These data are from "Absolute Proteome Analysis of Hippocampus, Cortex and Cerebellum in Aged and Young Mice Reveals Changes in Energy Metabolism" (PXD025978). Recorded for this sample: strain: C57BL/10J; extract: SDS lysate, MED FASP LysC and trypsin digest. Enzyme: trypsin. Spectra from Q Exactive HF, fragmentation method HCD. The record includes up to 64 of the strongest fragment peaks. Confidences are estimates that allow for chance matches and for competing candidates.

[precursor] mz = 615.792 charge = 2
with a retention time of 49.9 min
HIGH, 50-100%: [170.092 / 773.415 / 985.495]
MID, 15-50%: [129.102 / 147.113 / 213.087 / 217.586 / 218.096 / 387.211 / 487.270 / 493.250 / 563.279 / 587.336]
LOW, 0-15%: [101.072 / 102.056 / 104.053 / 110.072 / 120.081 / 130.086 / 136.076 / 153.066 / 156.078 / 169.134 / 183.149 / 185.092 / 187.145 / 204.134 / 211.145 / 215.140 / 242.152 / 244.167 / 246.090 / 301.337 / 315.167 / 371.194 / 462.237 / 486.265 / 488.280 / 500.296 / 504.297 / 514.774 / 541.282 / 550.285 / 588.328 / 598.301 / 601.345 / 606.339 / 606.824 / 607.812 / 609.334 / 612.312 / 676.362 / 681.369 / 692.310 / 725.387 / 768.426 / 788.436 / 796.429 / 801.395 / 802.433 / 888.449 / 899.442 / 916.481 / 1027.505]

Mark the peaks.
y5 (563.279), y6 +I (676.362), y7 +P (773.415), y7(2+) (387.211), y8 +D (888.449), y9 +P (985.495), y9(2+) (493.250), b2 +NM (246.090), a2 (218.096), internal PI-CO (183.149), internal PD-CO (185.092), internal IT-CO (187.145), internal PI (211.145), internal PD (213.087), internal IT (215.140), imm. E (102.056), imm. M (104.053)

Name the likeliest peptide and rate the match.
* NMPDPITARES [0.99]

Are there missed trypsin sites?
After R9; 1 in total.

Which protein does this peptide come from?
Serine hydrolase RBBP9 (Rbbp9, O88851), residues 43 to 53.

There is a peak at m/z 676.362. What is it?
Identity of m/z 676.362: y6 - the last 6 residues (ITARES), charge 1+.

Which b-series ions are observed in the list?
b2.